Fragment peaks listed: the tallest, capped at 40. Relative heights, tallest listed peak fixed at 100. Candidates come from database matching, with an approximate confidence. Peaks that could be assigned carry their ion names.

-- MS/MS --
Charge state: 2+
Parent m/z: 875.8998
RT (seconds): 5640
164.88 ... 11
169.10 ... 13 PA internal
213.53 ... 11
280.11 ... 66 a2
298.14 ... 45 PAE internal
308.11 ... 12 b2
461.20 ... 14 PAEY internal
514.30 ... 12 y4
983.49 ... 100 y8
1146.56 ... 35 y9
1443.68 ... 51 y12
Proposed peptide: C(+57.02)FPAEYPGWEPELR
Estimated confidence: very likely, 90%
Error: +1.7 ppm | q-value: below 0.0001 | Protein: Probable malate:quinone oxidoreductase (mqo, A0A4Y4B1B1) | Position in protein: 445-458 | Neutral mass: 1749.785 Da

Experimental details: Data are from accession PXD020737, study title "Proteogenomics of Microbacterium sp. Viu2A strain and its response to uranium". Organism of origin: Microbacterium sp. The sample: strain: Viu2A. The protein sample was treated with trypsin for digestion. Spectra from Q Exactive HF.